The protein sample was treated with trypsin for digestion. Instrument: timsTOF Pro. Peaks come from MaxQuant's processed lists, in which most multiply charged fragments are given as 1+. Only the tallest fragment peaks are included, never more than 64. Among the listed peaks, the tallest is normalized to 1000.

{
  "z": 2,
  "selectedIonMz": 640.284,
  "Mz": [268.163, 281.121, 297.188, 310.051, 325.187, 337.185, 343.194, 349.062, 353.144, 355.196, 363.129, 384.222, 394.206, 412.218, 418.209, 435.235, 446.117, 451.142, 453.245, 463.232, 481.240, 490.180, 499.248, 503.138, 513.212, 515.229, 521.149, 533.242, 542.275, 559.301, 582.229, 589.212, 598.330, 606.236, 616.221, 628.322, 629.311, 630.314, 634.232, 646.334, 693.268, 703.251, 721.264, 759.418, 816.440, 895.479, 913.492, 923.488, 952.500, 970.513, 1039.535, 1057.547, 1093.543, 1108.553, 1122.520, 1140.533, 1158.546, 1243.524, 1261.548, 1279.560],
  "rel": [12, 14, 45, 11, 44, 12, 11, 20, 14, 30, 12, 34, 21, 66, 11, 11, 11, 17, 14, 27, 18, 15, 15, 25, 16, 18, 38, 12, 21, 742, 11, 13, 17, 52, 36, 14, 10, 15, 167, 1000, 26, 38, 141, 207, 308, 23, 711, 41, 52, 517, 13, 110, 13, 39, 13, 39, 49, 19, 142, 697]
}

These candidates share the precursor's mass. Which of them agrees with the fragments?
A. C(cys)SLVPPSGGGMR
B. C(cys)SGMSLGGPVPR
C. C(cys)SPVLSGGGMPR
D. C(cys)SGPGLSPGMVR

D
A count of matched b and y ions gives 3 for A, 4 for B, 3 for C and 11 for D.

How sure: 90%
Fragment assignments:
y5	559.301
y6	646.334
y7	759.418
y8	816.440
y9	913.492
y10	970.513
y11	1057.547
b2	310.051
b5	521.149
b6	634.232
b7	721.264
y5-NH3	542.275
y6-H2O	628.322
y6-NH3	629.311
y9-H2O	895.479
y10-H2O	952.500
y11-H2O	1039.535
b3-H2O	349.062
b4-H2O	446.117
b5-H2O	503.138
b6-H2O	616.221
b7-H2O	703.251
a6	606.236
a7	693.268
precursor	1279.560
internal GPGL	325.187
internal PGLS	355.196